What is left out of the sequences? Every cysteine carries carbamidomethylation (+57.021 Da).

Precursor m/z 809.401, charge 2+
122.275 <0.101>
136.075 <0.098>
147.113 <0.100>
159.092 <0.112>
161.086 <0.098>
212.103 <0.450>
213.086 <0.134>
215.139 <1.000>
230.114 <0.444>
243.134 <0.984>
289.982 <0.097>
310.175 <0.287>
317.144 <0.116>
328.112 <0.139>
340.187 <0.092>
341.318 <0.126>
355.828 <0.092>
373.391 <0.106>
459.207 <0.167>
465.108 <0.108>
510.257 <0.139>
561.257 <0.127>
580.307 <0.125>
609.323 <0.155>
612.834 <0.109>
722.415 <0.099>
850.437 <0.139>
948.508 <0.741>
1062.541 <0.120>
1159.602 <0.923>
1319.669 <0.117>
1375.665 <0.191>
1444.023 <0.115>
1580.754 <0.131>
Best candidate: IETDPNPELVAEYK
Confidence: 99%
Calculated mass: 1616.7934 Da | Intensity explained: 72% | Bond coverage: 9 of 13 | Observed mass: 1616.787 Da | Order taken from the database: I1-E2, T3-D4, P7-E8, A11-E12
Peak assignments:
m/z 136.075: Imm-Y
m/z 147.113: y1
m/z 212.103: internal-PN
m/z 213.086: internal-DP
m/z 215.139: a2
m/z 243.134: b2
m/z 310.175: y2
m/z 340.187: internal-PEL
m/z 459.207: b4
m/z 510.257: y4
m/z 580.307: y10²⁺
m/z 609.323: y5
m/z 722.415: y6
m/z 948.508: y8
m/z 1062.541: y9
m/z 1159.602: y10
m/z 1375.665: y12

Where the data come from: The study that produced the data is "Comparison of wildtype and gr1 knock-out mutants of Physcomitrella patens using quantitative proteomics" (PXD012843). Sample species: Physcomitrium patens. Experimental condition: material: protonema; treatment: low light; mixed genotypes: wild type background (plastid roGFP2 sensor line) and gr1 knockout. The proteins had been digested by trypsin. Measured on Q Exactive (HCD).